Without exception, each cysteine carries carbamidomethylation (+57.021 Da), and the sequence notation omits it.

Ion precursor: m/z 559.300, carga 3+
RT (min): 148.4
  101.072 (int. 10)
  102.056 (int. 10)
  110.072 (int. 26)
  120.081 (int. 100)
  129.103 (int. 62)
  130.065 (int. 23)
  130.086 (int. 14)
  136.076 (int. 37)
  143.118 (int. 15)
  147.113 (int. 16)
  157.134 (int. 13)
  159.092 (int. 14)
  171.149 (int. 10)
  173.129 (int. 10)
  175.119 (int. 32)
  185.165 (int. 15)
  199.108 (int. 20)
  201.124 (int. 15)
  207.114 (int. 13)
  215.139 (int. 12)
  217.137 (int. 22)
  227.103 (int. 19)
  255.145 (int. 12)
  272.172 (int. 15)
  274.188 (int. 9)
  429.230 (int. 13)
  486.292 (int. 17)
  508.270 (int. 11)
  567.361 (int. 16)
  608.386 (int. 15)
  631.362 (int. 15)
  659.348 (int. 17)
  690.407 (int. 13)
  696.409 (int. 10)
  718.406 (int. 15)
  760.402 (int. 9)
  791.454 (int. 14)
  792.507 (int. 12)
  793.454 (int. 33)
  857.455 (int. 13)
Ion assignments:
175.119: y(1)
272.172: y(2)
631.362: y(5)
760.402: y(6)
857.455: y(7)
429.230: y(7)^2
508.270: b(4)
718.406: b(6)
255.145: y(2)-NH3
567.361: y(5)-CH4SO
696.409: y(6)-CH4SO
793.454: y(7)-CH4SO
690.407: a(6)
102.056: imm E
120.081: imm F
Candidate: FRFGPLTPELM[Oxidation]VPR (0.90)
Monoisotopic mass: 1674.8916 Da | Intensity explained: 41% | Backbone bonds with an ion: 7 of 13 | From protein: Replication factor C subunit 5 (RFC5, P40937) | Residues: 172-185 | Organism: Homo sapiens | Precursor neutral mass: 1674.878 Da

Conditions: The sample was sourced from Homo sapiens. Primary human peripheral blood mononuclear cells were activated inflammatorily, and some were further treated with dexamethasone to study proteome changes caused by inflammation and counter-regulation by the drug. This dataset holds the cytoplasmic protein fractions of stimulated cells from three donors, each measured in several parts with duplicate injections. Experimental condition: material: peripheral blood mononuclear cells; treatment: inflammatory stimulation; extract: cytoplasmic protein fraction; method: Q Exactive, shotgun LC-MS/MS. Protein digestion was performed with trypsin. Fragmented using HCD.